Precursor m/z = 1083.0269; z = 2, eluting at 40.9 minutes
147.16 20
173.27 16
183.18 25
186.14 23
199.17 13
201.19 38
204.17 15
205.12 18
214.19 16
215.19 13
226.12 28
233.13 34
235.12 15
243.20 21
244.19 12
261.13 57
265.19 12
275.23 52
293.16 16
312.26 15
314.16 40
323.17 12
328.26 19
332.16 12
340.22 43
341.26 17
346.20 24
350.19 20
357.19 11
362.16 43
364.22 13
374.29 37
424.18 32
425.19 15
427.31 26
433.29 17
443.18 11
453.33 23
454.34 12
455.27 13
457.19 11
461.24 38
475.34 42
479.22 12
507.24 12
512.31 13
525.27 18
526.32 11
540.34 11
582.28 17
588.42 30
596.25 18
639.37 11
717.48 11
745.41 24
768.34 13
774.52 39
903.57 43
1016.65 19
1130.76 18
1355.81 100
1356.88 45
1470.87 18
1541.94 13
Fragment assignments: 147.16 y(1), 173.27 a(2), 183.18 b(2)-H2O, 201.19 b(2), 275.23 y(3), 314.16 b(3)-H2O, 332.16 b(3), 357.19 y(4)-NH3, 374.29 y(4), 433.29 a(4), 443.18 b(4)-H2O, 461.24 b(4), 475.34 y(5), 588.42 y(6), 596.25 a(5), 717.48 y(7), 774.52 y(8), 903.57 y(9), 1016.65 y(10), 1130.76 y(11), 1355.81 y(13), 1356.88 y(13) iso1, 1470.87 y(14), 1541.94 y(15)
Plausible peptides:
* VTMEYADPQNIEGELTVGAK, 0.99
Chemical formula: C93H149N23O34S
Backbone bonds with an ion: 16 of 19
From protein: Protein YIPF (413898, A0A7M7IIH8)
Position in protein: 13-32
Neutral mass: 2164.039 Da
Stretches of unproven order: V1-T2, P8-Q9, G18-A19

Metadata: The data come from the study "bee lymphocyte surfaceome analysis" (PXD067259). Species of origin: Apis mellifera. Conditions of this sample: material: hemocytes; extract: cell-surface tryptic shaving peptides. The enzyme used for digestion was trypsin. Fragmentation by HCD; spectra measured on Orbitrap Exploris 240. Fragments were measured at unit resolution, so match them within 0.5 m/z.